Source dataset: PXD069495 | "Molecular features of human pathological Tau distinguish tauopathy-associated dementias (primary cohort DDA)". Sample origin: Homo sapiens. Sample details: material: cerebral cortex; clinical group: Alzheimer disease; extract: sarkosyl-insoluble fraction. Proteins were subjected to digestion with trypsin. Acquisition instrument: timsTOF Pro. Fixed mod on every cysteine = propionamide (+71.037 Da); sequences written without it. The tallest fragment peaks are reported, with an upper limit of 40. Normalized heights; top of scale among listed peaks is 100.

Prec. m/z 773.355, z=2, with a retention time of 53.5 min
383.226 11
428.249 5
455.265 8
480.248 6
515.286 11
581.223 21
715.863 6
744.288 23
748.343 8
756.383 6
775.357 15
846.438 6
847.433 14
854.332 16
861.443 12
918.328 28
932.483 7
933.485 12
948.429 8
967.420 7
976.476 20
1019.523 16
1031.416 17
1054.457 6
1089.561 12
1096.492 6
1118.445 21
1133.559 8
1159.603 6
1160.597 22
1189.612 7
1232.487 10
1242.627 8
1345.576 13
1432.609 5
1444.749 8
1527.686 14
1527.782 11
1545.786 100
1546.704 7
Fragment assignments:
* 581.223 = y5
* 744.288 = y6
* 918.328 = y7
* 1031.416 = y8
* 1118.445 = y9
* 1232.487 = y10
* 1345.576 = y11
* 1432.609 = y12
* 428.249 = b4
* 515.286 = b5
* 854.332 = y7-CH4SO
* 967.420 = y8-CH4SO
* 1054.457 = y9-CH4SO
Likeliest peptide: ISLNSLCYGDM(+15.99)DK - almost certain, 99%
Modifications: oxidation on M11
Formula: C64H104N16O24S2